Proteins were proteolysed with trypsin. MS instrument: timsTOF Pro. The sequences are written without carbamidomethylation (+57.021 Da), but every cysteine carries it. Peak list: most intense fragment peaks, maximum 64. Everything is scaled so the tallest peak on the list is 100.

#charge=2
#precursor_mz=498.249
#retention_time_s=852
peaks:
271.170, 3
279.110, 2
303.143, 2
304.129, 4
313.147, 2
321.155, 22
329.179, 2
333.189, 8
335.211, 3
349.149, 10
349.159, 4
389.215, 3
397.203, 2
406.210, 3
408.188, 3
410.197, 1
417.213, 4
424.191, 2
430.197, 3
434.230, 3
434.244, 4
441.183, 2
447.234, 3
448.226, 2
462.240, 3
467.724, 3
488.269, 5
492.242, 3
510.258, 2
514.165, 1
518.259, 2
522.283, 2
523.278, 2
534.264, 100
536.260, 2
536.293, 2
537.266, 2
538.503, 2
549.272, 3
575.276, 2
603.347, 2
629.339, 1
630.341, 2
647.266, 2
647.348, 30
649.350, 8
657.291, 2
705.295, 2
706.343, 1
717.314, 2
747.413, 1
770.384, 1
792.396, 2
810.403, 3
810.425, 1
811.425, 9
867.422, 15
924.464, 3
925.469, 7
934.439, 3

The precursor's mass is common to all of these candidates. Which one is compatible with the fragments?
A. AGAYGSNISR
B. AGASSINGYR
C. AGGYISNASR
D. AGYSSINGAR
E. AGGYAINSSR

Option C: AGGYISNASR.

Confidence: 99%
Peak assignments: {"333.189": "y3", "447.234": "y4", "534.264": "y5", "647.348": "y6", "810.403": "y7", "867.422": "y8", "924.464": "y9", "349.149": "b4", "462.240": "b5", "549.272": "b6", "430.197": "y4-NH3", "629.339": "y6-H2O", "792.396": "y7-H2O", "397.203": "y7-NH3++", "717.314": "b8-NH3", "321.155": "a4", "434.244": "a5"}